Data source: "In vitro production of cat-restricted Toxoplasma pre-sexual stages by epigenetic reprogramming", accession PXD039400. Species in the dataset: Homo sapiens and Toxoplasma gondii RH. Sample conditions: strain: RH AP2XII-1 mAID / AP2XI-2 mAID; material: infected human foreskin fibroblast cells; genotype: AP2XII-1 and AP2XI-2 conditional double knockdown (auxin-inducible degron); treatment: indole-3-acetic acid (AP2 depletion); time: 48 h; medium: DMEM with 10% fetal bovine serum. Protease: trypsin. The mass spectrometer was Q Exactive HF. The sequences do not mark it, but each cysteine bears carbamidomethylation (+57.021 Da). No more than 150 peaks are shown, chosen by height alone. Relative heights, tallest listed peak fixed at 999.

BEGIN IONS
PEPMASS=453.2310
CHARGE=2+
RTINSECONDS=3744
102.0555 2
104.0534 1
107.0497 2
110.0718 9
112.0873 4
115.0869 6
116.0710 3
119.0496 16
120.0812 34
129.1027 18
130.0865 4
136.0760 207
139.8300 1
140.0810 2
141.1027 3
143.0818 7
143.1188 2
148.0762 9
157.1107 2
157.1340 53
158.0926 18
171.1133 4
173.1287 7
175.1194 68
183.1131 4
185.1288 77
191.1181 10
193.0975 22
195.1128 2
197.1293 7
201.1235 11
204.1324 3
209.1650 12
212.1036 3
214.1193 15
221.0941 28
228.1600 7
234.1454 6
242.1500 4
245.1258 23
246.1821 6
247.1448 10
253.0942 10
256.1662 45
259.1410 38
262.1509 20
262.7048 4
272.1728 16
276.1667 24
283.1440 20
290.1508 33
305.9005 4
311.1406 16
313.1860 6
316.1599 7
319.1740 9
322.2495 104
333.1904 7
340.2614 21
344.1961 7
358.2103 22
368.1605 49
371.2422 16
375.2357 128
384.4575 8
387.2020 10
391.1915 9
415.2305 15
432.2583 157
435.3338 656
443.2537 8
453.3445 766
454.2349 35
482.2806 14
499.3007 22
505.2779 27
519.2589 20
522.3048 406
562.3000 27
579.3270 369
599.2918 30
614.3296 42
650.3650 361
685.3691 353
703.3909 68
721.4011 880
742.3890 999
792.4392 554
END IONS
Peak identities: 175.1194 [y1 +R] | 276.1667 [y2 +T] | 375.2357 [y3 +V] | 522.3048 [y4 +F] | 685.3691 [y5 +Y] | 742.3890 [y6 +G] | 221.0941 [b2 +YG] | 157.1107 [y1-H2O] | 158.0926 [y1-NH3] | 259.1410 [y2-NH3] | 358.2103 [y3-NH3] | 505.2779 [y4-NH3] | 193.0975 [a2] | 368.1605 [internal GYF] | 112.0873 [imm R-NH3] | 120.0812 [imm F] | 136.0760 [imm Y]
Peptide call: YGYFVTR (prob. 99%)
Formula: C44H60N10O11
Precursor mass error: +3.5 ppm
Bond coverage: 6 of 6
Protein: Glucosephosphate-mutase GPM2 (BN1205_009980, B9PVD0)
Residues: 469-475
Order not fixed by the main ion series: none